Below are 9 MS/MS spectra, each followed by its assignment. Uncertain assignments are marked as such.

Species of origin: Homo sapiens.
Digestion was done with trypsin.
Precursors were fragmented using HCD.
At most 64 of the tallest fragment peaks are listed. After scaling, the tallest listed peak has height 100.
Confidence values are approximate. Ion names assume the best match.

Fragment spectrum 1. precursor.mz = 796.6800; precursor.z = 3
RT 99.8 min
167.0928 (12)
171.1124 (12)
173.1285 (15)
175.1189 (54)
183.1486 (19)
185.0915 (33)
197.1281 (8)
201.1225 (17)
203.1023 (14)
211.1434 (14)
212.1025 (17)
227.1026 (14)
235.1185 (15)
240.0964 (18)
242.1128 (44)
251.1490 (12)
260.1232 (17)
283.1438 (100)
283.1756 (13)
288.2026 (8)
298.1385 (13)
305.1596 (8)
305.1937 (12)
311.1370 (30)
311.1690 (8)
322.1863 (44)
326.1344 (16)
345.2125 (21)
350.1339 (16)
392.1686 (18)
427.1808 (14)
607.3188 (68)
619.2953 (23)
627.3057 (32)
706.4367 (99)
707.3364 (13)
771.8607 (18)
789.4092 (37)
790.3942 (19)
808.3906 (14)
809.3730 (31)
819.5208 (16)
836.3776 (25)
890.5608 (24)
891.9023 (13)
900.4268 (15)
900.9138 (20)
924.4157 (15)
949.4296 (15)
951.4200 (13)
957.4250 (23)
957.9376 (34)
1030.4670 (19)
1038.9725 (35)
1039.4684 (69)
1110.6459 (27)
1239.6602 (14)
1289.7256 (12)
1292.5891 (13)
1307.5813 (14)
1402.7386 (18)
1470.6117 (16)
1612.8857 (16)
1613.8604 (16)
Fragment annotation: y1 = 175.1189 | a2 = 283.1438 | y2-NH3 = 305.1596 | b2 = 311.1370 | y2 = 322.1863 | internal-FDS = 350.1339 | y5 = 607.3188 | y12^2 = 707.3364 | y13^2 = 771.8607 | y7 = 809.3730 | y14^2 = 836.3776 | y15-NH3^2 = 891.9023 | y15^2 = 900.4268 | y8 = 924.4157 | y16-NH3^2 = 949.4296 | y16^2 = 957.9376 | y17-H2O^2 = 1030.4670 | y17^2 = 1039.4684
Candidate peptides: {"YFYN[+0.9840]QEESVRFDSDVGEFR": 0.45, "YFYNQ[+0.9840]EESVRFDSDVGEFR": 0.45, "YFYNQEESVRFDSDVGEFR selected as M+1": 0.05}
Organism: Homo sapiens

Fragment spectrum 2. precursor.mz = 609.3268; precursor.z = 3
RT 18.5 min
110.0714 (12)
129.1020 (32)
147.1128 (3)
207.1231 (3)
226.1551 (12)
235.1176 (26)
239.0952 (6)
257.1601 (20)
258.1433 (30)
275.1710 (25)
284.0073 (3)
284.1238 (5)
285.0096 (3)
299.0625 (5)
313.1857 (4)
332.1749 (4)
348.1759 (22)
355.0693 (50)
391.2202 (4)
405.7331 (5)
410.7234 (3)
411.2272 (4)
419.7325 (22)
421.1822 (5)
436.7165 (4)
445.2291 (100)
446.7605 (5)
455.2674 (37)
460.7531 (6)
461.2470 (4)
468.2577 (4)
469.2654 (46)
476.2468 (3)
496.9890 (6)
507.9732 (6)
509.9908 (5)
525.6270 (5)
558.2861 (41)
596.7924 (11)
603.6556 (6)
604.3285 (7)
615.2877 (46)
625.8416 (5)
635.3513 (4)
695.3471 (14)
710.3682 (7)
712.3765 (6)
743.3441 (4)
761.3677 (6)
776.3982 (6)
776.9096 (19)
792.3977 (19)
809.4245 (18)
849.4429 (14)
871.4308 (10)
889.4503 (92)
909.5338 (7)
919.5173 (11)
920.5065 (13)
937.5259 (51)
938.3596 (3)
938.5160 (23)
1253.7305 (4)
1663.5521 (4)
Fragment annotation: Imm-H = 110.0714 | y1-H2O = 129.1020 | y1 = 147.1128 | internal-PH-CO = 207.1231 | b2 = 226.1551 | internal-PH = 235.1176 | y2-H2O = 257.1601 | y2-NH3 = 258.1433 | y2 = 275.1710 | internal-PAD = 284.1238 | b3 = 313.1857 | y6^2 = 348.1759 | b7-H2O^2 = 410.7234 | b7^2 = 419.7325 | internal-HPAD = 421.1822 | y8-NH3^2 = 436.7165 | y8^2 = 445.2291 | b8-NH3^2 = 460.7531 | b8^2 = 469.2654 | internal-PSKY = 476.2468 | y5 = 558.2861 | precursor-NH3^3 = 603.6556 | internal-PPHPAD = 615.2877 | b11-H2O^2 = 625.8416 | y6 = 695.3471 | b14^2 = 776.3982 | y7 = 792.3977 | y15^2 = 849.4429 | y8-H2O = 871.4308 | y8 = 889.4503 | a8 = 909.5338 | b8-H2O = 919.5173 | b8-NH3 = 920.5065 | b8 = 937.5259
Candidate peptides: {"KPSKYPHVPPHPADQK": 0.99}
Modifications: none
Molecular formula: C84H128N24O22
Bonds covered: 10 of 15
Organism: Homo sapiens

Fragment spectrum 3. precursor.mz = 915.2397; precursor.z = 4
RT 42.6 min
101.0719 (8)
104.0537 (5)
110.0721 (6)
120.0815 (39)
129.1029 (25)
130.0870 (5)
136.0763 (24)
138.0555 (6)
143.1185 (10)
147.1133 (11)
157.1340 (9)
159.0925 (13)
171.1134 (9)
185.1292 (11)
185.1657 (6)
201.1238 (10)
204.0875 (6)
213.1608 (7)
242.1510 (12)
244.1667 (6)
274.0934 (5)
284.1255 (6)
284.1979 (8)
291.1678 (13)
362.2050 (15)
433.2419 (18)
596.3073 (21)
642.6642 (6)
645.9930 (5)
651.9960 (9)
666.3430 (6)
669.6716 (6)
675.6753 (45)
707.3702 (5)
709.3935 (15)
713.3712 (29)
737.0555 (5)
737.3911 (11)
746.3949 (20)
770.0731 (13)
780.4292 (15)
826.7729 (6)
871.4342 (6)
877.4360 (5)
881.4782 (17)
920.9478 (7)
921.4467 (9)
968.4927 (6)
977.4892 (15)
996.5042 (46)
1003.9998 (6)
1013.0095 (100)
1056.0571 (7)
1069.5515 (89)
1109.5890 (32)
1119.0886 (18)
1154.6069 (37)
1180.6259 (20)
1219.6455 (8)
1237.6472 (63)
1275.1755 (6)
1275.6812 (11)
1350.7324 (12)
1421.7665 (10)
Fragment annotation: Imm-Q = 101.0719 | Imm-H = 110.0721 | y1-H2O = 129.1029 | y1-NH3 = 130.0870 | Imm-Y = 136.0763 | internal-VA-CO = 143.1185 | y1 = 147.1133 | internal-LA-CO = 157.1340 | internal-VA = 171.1134 | internal-LA = 185.1292 | internal-LV-CO = 185.1657 | internal-SL = 201.1238 | internal-LV = 213.1608 | internal-ALG = 242.1510 | internal-ALV = 284.1979 | y3 = 291.1678 | y4 = 362.2050 | y5 = 433.2419 | y6 = 596.3073 | b17^3 = 651.9960 | b18^3 = 675.6753 | y7 = 709.3935 | b19^3 = 713.3712 | b20^3 = 746.3949 | b21^3 = 770.0731 | y8 = 780.4292 | b23^3 = 826.7729 | b15^2 = 877.4360 | y9 = 881.4782 | b16^2 = 920.9478 | b16^2 isotope = 921.4467 | b17-H2O^2 = 968.4927 | b17^2 = 977.4892 | y10 = 996.5042 | b18-H2O^2 = 1003.9998 | b18^2 = 1013.0095 | b19^2 = 1069.5515 | y11 = 1109.5890 | b20^2 = 1119.0886 | b21^2 = 1154.6069 | y12 = 1180.6259 | y13-H2O = 1219.6455 | y13 = 1237.6472 | b24^2 = 1275.1755 | b24^2 isotope = 1275.6812 | y14 = 1350.7324 | y15 = 1421.7665
Candidate peptides: {"[-17.0265]-QYRNGESVKLHLETDSLALVALGALDTALYAAGSK": 0.99}
Modifications: cyclisation to pyroglutamate on the N-terminus
Molecular formula: C162H261N43O53
Bonds covered: 19 of 34

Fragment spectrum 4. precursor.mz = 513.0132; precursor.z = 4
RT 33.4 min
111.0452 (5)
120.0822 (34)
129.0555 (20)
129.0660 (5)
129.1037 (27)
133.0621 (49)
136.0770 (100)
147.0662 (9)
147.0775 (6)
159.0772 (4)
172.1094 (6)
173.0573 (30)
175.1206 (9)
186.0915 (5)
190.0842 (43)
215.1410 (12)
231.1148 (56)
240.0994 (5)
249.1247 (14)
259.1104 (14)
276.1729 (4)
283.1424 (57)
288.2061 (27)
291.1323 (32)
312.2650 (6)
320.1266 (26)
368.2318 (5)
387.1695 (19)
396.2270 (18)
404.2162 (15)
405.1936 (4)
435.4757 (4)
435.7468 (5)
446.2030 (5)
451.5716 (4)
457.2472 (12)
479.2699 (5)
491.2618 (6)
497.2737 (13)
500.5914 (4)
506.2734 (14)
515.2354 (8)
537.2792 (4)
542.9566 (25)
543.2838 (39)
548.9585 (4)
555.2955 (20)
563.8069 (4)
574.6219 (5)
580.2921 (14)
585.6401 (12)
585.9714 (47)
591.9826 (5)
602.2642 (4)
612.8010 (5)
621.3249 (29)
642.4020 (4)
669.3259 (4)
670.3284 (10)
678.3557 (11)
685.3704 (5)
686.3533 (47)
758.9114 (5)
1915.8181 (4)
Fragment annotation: Imm-F = 120.0822 | y1 = 175.1206 | a2 = 249.1247 | b2-H2O = 259.1104 | y2 = 288.2061 | b3-H2O = 387.1695 | y7^2 = 435.7468 | y11^3 = 457.2472 | y8-NH3^2 = 491.2618 | y4-NH3 = 497.2737 | y12^3 = 506.2734 | b4-H2O = 515.2354 | y13^3 = 548.9585 | y9-NH3^2 = 555.2955 | y9^2 = 563.8069 | y10-NH3^2 = 612.8010 | y10^2 = 621.3249 | y5 = 642.4020 | y11^2 = 685.3704 | y12^2 = 758.9114
Candidate peptides: {"EFQQFKDQQNNKPEIR": 0.99}
Modifications: none
Molecular formula: C89H137N27O29
Bonds covered: 9 of 15
Organism: Homo sapiens

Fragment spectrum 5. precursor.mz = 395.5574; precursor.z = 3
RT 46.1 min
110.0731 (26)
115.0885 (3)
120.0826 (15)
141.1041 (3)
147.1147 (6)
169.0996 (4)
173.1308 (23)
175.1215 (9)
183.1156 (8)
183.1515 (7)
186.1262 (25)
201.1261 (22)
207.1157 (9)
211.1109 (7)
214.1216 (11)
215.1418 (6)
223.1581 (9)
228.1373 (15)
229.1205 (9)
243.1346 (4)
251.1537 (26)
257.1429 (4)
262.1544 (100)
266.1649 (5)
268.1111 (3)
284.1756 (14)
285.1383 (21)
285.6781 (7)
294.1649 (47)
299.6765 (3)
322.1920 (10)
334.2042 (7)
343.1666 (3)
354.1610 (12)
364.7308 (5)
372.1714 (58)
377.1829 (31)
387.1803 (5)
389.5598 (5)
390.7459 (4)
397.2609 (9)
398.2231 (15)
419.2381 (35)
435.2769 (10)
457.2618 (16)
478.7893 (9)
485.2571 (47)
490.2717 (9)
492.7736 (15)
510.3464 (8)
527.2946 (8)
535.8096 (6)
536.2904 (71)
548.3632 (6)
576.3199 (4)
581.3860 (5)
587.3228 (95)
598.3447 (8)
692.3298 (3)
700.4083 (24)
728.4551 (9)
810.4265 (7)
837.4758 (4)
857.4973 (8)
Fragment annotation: Imm-H = 110.0731 | Imm-F = 120.0826 | y1 = 147.1147 | b2-NH3 = 211.1109 | b2 = 228.1373 | y2-H2O = 266.1649 | y2 = 284.1756 | y6^2 = 364.7308 | precursor-NH3^3 = 389.5598 | y3 = 397.2609 | y8^2 = 478.7893 | y4 = 510.3464 | y9-NH3^2 = 527.2946 | y9^2 = 535.8096 | y5 = 581.3860 | y6 = 728.4551 | y7 = 857.4973
Candidate peptides: {"LNVEFALIHK selected as M+1": 0.80, "LN[+0.9840]VEFALIHK": 0.05}
Either deamidation, or the instrument picked a heavier isotope.
Organism: Homo sapiens

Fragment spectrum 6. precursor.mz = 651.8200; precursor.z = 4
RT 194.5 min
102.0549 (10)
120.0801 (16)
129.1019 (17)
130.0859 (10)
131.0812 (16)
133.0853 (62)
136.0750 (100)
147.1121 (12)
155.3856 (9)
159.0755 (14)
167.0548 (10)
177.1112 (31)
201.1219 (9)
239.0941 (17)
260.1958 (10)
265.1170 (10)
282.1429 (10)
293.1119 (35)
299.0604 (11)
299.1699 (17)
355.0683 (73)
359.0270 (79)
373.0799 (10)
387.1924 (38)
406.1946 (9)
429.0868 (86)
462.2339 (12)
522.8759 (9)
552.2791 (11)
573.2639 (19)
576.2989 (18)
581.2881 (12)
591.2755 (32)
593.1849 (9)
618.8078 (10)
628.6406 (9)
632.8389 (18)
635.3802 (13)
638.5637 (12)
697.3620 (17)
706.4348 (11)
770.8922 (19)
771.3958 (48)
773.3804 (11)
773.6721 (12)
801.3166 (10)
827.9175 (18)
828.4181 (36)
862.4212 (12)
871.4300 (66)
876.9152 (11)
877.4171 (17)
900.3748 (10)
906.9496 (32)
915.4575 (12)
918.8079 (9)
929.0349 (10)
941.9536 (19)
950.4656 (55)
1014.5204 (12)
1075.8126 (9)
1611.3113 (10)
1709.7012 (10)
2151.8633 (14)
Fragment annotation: Imm-E = 102.0549 | Imm-F = 120.0801 | y1-H2O = 129.1019 | y1-NH3 = 130.0859 | internal-SA-CO = 131.0812 | Imm-Y = 136.0750 | y1 = 147.1121 | internal-SA = 159.0755 | internal-LS = 201.1219 | y2 = 260.1958 | internal-YE-CO = 265.1170 | b3-NH3 = 282.1429 | internal-YE = 293.1119 | b3 = 299.1699 | internal-LYE = 406.1946 | b4 = 462.2339 | y14^3 = 552.2791 | b5-H2O = 573.2639 | y10^2 = 576.2989 | y15^3 = 581.2881 | b5 = 591.2755 | y11^2 = 632.8389 | y12^2 = 697.3620 | y13^2 = 770.8922 | y13^2 isotope = 771.3958 | b7-H2O = 773.3804 | y14^2 = 827.9175 | y14^2 isotope = 828.4181 | b8 = 862.4212 | y15^2 = 871.4300 | y16^2 = 906.9496 | y8 = 915.4575 | y17-NH3^2 = 941.9536 | y17^2 = 950.4656 | y9 = 1014.5204
Candidate peptides: {"QGLYELSASNFELHVAQGDHFIK selected as M+1": 0.90}
Modifications: none
Molecular formula: C118H175N31O36
Bonds covered: 15 of 22
Organism: Homo sapiens

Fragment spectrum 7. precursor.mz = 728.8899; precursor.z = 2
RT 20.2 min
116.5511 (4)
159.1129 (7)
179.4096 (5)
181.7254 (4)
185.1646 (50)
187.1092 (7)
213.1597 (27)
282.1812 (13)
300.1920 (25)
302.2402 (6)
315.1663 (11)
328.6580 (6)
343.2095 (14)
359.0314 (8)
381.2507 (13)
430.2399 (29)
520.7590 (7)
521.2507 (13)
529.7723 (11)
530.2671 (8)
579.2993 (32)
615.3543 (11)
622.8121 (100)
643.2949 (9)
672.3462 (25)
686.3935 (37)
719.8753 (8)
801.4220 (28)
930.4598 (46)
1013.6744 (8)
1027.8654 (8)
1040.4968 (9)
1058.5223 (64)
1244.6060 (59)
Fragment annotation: internal-VS-CO = 159.1129 | a2 = 185.1646 | internal-VS = 187.1092 | b2 = 213.1597 | b3-H2O = 282.1812 | b3 = 300.1920 | internal-SVQ = 315.1663 | y3 = 343.2095 | b4-H2O = 381.2507 | y4 = 430.2399 | y10-H2O^2 = 520.7590 | y10-NH3^2 = 521.2507 | y10^2 = 529.7723 | y11^2 = 579.2993 | y6 = 615.3543 | y12^2 = 622.8121 | y13^2 = 672.3462 | y7 = 686.3935 | precursor-H2O^2 = 719.8753 | y8 = 801.4220 | y9 = 930.4598 | y10-H2O = 1040.4968 | y10 = 1058.5223 | y12 = 1244.6060
Candidate peptides: {"LVSVQEDAGKSPAR": 0.99}
Modifications: none
Molecular formula: C61H105N19O22
Bonds covered: 10 of 13
Organism: Homo sapiens

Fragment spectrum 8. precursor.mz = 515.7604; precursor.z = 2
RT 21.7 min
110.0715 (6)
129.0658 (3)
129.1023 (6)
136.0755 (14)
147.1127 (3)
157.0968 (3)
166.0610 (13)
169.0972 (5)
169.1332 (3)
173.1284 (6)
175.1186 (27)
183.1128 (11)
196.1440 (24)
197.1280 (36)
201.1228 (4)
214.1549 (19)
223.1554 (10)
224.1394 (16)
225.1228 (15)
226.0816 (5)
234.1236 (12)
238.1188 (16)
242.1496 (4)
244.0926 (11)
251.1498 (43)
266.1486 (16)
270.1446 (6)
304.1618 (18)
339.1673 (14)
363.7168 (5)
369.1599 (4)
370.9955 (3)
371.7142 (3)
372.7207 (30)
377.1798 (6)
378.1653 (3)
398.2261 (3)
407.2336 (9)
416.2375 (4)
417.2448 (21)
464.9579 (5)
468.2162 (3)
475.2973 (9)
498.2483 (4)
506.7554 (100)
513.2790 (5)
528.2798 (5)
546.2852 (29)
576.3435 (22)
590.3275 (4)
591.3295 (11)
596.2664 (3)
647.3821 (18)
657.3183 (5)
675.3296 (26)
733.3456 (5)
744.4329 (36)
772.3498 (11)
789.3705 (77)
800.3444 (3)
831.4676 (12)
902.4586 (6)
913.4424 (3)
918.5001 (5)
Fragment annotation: y1 = 175.1186 | a2 = 214.1549 | b2-H2O = 224.1394 | b2-NH3 = 225.1228 | internal-NE-H2O = 226.0816 | b2 = 242.1496 | internal-NE = 244.0926 | y2 = 304.1618 | b3-NH3 = 339.1673 | y3 = 417.2448 | precursor-H2O^2 = 506.7554 | y4-H2O = 528.2798 | y4 = 546.2852 | b5-H2O = 596.2664 | y5-H2O = 657.3183 | y5 = 675.3296 | y6-NH3 = 772.3498 | y6 = 789.3705 | y7 = 902.4586
Candidate peptides: {"QLNEELQ[+0.9840]R": 0.99}
Modifications: deamidation on Q7
Molecular formula: C42H71N13O17
Bonds covered: 7 of 7
Organism: Homo sapiens

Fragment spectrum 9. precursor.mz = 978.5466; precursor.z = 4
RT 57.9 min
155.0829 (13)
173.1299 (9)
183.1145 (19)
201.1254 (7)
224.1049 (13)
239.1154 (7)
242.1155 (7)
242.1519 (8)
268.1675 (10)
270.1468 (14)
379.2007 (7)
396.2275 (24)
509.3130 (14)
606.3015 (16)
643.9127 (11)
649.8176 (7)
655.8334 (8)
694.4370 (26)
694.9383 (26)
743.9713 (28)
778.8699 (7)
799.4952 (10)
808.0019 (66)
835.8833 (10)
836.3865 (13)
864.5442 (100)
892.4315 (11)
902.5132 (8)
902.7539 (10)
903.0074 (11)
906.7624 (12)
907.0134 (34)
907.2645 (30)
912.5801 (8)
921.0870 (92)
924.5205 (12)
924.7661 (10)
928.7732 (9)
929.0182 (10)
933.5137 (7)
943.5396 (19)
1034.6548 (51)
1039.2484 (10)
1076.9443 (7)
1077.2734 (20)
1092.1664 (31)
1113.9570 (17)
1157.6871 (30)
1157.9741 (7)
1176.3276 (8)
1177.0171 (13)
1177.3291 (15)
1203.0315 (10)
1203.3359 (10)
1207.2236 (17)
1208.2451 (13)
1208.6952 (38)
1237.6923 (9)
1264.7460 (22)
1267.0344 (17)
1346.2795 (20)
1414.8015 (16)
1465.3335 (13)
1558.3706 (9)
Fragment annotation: internal-PG = 155.0829 | a2 = 173.1299 | b2-H2O = 183.1145 | b2 = 201.1254 | internal-SPG-H2O = 224.1049 | internal-TH = 239.1154 | internal-SPG = 242.1155 | internal-LQ = 242.1519 | internal-PGL = 268.1675 | b3-H2O = 270.1468 | internal-PGLQ = 396.2275 | internal-PGLQL = 509.3130 | y11^2 = 643.9127 | y12^2 = 694.4370 | y12^2 isotope = 694.9383 | y13^2 = 743.9713 | y7-H2O = 799.4952 | y14^2 = 808.0019 | y15^2 = 864.5442 | y31^4 = 906.7624 | y31^4 isotope = 907.0134 | y31^4 2nd isotope = 907.2645 | y16-NH3^2 = 912.5801 | y16^2 = 921.0870 | y24^3 = 943.5396 | y18^2 = 1034.6548 | y26^3 = 1039.2484 | y27^3 = 1076.9443 | y27^3 isotope = 1077.2734 | y19^2 = 1092.1664 | y20^2 = 1157.6871 | y30^3 = 1176.3276 | y21^2 = 1207.2236 | y32^3 = 1237.6923 | y22^2 = 1264.7460 | y23^2 = 1346.2795 | y24^2 = 1414.8015 | y25^2 = 1465.3335 | y26^2 = 1558.3706
Candidate peptides: {"ISSPGLQLWTHYDVMDNLLIQVTGKKRVVLFSPR": 0.99}
Modifications: none
Molecular formula: C179H288N48O48S
Bonds covered: 19 of 33
Organism: Homo sapiens